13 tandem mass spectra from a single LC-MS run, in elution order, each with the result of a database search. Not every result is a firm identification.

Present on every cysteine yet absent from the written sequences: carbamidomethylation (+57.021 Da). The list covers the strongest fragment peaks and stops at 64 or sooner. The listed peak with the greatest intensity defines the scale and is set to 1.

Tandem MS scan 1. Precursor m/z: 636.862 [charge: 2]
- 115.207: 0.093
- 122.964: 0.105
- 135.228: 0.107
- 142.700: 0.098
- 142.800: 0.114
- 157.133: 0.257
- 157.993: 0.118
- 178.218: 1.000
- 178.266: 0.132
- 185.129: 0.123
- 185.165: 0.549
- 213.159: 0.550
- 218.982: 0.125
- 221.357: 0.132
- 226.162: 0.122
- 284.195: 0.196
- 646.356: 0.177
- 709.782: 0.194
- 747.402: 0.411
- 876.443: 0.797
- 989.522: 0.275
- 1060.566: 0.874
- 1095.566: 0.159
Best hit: VLAIETK[GG]QEK
Conf.: fairly high
Could also be: VLAIETKQEK[GG] (very low)
Too few site-determining ions to place the modification firmly.
Formula: C55H97N15O19
Backbone bonds with an ion: 5 of 9
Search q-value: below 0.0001
Interpreted peaks for the leading candidate:
  646.356 y4
  747.402 y5
  876.443 y6
  989.522 y7
  1060.566 y8
  213.159 b2
  284.195 b3
  185.165 a2
  157.133 internal LA-28
  185.129 internal LA

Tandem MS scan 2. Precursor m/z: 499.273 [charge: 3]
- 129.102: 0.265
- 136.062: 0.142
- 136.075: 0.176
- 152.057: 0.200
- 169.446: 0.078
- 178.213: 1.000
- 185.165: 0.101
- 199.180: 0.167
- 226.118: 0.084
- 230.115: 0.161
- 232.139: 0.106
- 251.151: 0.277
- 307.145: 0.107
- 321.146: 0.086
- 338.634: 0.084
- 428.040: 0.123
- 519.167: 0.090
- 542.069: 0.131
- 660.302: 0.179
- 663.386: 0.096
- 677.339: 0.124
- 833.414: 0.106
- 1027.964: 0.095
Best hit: LHIGK[GG]GVQLECK
Conf.: fairly high
Formula: C64H110N20O19S
Backbone bonds with an ion: 4 of 11
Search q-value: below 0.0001
Interpreted peaks:
  307.145 y2
  677.339 y5
  833.414 y7
  251.151 b2
  663.386 b5
  129.102 y1-18
  660.302 y5-17

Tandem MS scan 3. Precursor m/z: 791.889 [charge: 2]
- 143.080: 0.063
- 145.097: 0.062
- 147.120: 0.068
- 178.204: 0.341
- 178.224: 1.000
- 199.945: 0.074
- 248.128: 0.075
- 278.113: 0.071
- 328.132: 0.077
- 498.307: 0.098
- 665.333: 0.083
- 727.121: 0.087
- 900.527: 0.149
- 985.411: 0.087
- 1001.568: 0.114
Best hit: SDESYTPSK[GG]ISVR
Conf.: low
Interpreted peaks:
  900.527 y7
  1001.568 y8

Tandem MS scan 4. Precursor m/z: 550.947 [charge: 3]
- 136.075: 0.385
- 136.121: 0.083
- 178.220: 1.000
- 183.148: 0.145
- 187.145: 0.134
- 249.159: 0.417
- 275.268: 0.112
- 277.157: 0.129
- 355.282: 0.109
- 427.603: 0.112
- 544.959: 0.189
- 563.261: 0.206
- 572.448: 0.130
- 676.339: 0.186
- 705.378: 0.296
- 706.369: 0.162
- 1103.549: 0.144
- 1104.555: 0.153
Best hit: LYAAEGQK[GG]LMQER
Conf.: fairly high
Formula: C70H115N21O23S
Backbone bonds with an ion: 4 of 12
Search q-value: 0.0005
Interpreted peaks:
  563.261 y4
  676.339 y5
  1103.549 y8
  277.157 b2
  249.159 a2
  136.075 imm. Y
  1104.555 y8 13C

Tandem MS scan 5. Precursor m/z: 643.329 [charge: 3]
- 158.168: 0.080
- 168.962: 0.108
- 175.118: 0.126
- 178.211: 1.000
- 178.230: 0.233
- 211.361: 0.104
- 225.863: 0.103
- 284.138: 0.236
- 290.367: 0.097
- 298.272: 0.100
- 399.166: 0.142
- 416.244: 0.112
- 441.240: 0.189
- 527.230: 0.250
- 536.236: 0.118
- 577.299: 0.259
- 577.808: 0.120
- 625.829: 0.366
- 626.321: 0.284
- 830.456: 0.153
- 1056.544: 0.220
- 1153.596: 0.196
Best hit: LLQCYPPPEDAAVK[GG]GR
Conf.: fairly high
Formula: C84H134N24O26S
Backbone bonds with an ion: 5 of 15
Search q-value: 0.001
Interpreted peaks:
  175.118 y1
  830.456 y7
  1056.544 y9
  1153.596 y10
  577.299 y10^2+
  625.829 y11^2+
  536.236 internal PPPED

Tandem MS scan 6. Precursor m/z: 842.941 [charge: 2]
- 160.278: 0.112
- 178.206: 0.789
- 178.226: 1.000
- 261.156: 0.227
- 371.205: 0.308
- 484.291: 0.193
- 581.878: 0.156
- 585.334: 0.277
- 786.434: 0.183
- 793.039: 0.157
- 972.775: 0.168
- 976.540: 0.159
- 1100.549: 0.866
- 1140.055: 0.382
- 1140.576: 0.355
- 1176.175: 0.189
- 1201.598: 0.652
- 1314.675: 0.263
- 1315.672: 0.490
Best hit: GAK[GG]LTPEEEEILNK
Conf.: fairly high
Formula: C72H121N19O27
Backbone bonds with an ion: 4 of 13
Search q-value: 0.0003
Interpreted peaks:
  261.156 y2
  1100.549 y9
  1201.598 y10
  1314.675 y11
  371.205 b3
  484.291 b4
  585.334 b5

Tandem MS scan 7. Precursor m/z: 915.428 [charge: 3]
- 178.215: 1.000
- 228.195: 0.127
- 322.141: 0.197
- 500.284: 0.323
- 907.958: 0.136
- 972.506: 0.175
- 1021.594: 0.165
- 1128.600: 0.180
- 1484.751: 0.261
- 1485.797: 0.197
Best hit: TGYESGEYEMLGEGLGVK[GG]ETPQQK
Conf.: low
Interpreted peaks:
  500.284 y4
  972.506 y7
  1128.600 y9
  1484.751 y13
  322.141 b3

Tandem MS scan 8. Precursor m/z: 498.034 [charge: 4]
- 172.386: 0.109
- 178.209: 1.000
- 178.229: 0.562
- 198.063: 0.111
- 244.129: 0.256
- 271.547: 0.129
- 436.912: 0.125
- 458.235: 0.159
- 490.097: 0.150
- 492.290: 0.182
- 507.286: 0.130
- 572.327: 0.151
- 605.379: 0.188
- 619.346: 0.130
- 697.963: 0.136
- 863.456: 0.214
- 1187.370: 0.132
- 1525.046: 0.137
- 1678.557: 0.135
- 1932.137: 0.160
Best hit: LAHGLLEELK[GG]TVLSSHK
Conf.: fairly high
Formula: C88H149N25O27
Backbone bonds with an ion: 5 of 16
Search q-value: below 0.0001
Interpreted peaks:
  458.235 y4
  507.286 y8^2+
  492.290 b5
  605.379 b6
  863.456 b8
  619.346 y10-18^2+

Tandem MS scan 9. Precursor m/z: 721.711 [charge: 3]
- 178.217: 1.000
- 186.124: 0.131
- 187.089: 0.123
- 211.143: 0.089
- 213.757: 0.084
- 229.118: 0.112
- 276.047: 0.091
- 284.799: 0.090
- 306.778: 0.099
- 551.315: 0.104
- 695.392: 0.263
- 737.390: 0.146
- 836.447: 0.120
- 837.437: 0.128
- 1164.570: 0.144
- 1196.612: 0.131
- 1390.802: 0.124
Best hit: LDTSDLEPTLK[GG]VADFGLSK
Conf.: fairly high
Formula: C95H155N23O34
Backbone bonds with an ion: 5 of 18
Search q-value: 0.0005
Interpreted peaks:
  551.315 y5
  737.390 y7
  836.447 y8
  695.392 y12^2+
  229.118 b2

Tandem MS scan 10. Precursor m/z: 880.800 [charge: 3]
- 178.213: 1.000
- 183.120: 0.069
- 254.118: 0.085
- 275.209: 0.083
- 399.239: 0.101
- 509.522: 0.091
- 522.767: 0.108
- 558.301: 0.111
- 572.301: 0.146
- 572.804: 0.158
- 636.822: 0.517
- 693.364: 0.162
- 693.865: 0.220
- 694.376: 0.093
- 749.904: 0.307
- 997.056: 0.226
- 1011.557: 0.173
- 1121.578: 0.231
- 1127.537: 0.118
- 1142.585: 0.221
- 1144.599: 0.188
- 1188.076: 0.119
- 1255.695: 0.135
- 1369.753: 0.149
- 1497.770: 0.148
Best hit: GK[GG]VLHEEHVELLMEEFAFLKK
Conf.: fairly high
Formula: C121H190N30O34S
Backbone bonds with an ion: 8 of 20
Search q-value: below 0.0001
Interpreted peaks:
  275.209 y2
  1011.557 y8
  1142.585 y9
  1255.695 y10
  1121.578 y18^2+
  399.239 b3
  522.767 b8^2+
  572.301 b9^2+
  636.822 b10^2+
  693.364 b11^2+
  749.904 b12^2+
  572.804 b9^2+ 13C
  693.865 b11^2+ 13C

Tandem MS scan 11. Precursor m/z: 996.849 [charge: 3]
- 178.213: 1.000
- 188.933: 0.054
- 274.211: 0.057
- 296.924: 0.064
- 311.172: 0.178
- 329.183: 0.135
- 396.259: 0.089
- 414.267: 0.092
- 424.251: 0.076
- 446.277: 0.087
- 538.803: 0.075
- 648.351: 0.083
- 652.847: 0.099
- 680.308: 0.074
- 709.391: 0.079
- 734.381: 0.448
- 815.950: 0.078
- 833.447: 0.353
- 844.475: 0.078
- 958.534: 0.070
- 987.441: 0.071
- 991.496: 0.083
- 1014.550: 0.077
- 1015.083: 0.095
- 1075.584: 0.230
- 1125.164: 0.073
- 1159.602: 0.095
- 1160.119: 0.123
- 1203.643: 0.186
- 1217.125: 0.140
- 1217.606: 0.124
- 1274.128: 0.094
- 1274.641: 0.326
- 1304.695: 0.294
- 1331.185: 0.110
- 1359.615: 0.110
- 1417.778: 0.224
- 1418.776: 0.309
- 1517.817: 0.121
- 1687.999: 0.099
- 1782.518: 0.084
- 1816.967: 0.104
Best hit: LGGTIDDCELVEGLVLTQK[GG]VSNSGITR
Conf.: fairly high
Formula: C125H214N36O46S
Backbone bonds with an ion: 10 of 26
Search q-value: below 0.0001
Interpreted peaks:
  446.277 y4
  734.381 y7
  833.447 y8
  1075.584 y9
  1203.643 y10
  1304.695 y11
  652.847 y11^2+
  1417.778 y12
  709.391 y12^2+
  1274.128 y22^2+
  329.183 b4
  1359.615 b13
  311.172 b4-18
  424.251 b5-18
  1418.776 y12 13C

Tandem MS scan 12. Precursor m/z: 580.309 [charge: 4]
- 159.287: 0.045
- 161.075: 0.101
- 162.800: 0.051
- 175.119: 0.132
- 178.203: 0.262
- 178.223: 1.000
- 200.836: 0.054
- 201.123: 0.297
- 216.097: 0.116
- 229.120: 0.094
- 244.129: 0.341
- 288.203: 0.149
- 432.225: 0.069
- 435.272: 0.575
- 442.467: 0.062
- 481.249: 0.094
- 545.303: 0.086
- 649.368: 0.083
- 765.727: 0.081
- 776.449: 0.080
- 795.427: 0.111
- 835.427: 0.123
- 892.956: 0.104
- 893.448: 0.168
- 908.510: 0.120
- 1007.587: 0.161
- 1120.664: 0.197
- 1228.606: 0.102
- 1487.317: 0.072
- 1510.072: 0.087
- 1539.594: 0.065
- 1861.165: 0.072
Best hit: DLSQLTK[GG]LHSFLGDDVFLR
Conf.: fairly high
Formula: C104H164N28O32
Backbone bonds with an ion: 6 of 18
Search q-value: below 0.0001
Interpreted peaks:
  175.119 y1
  288.203 y2
  435.272 y3
  649.368 y5
  229.120 b2
  835.427 b14^2+
  892.956 b15^2+
  201.123 a2

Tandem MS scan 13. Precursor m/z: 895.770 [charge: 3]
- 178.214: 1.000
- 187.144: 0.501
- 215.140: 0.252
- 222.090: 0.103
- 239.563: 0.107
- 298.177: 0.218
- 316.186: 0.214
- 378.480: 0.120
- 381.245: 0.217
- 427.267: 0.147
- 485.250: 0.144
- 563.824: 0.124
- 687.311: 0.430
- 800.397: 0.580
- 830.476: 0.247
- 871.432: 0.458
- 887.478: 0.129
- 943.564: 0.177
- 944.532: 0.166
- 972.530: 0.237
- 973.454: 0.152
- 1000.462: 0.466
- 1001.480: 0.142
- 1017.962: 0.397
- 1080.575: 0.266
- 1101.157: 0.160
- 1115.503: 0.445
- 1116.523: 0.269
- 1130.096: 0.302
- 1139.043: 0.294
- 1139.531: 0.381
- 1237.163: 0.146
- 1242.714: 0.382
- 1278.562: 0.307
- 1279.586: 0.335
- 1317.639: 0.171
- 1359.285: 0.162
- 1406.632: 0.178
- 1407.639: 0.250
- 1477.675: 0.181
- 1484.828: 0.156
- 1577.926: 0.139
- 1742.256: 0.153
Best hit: [Gln->pyro-Glu]-QLALK[GG]AFTHTAQYDEAISDYFR
Conf.: high
Formula: C122H177N31O38
Backbone bonds with an ion: 11 of 21
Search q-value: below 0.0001
Interpreted peaks:
  485.250 y3
  687.311 y5
  800.397 y6
  871.432 y7
  1000.462 y8
  1115.503 y9
  1278.562 y10
  1406.632 y11
  1477.675 y12
  1017.962 y17^2+
  1139.043 y18^2+
  973.454 y16-18^2+
  427.267 internal ALK[GG]
  1407.639 y11 13C

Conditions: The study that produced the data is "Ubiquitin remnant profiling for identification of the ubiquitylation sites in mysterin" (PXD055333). Material from Homo sapiens was analysed. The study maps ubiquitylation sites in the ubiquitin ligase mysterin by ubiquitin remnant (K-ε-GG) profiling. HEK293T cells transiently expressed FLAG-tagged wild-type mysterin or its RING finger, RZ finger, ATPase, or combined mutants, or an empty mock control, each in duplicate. Sample conditions: strain: HEK293T; material: cells; genotype: mysterin wild type overexpression; extract: K-ε-GG ubiquitin remnant peptide enrichment. Proteolytic enzyme: trypsin. Instrument: Orbitrap Fusion Lumos, HCD.